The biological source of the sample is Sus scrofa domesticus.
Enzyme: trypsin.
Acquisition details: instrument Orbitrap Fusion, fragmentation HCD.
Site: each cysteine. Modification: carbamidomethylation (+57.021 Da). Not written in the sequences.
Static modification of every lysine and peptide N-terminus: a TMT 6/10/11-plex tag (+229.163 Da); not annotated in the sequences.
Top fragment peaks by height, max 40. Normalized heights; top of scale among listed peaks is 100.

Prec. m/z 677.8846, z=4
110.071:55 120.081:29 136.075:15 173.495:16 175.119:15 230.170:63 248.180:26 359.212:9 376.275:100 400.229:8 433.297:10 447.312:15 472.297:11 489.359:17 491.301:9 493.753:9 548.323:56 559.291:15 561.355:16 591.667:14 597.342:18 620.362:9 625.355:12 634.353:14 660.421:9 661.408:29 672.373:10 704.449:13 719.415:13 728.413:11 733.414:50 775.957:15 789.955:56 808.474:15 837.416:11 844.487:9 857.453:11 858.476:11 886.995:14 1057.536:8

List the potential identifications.
EAELQAVLRPELHGQFLGDK
Chance of being right: 0.99

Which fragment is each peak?
376.275 is y1, 491.301 is y2, 548.323 is y3, 661.408 is y4, 808.474 is y5, 359.212 is b1, 559.291 is b3, 672.373 is b4, 620.362 is b9^2+, 733.414 is b11^2+, 789.955 is b12^2+, 858.476 is b13^2+, 886.995 is b14^2+, 591.667 is b14^3+, 634.353 is b15^3+, 110.071 is H immonium, 120.081 is F immonium, 230.170 is intact tag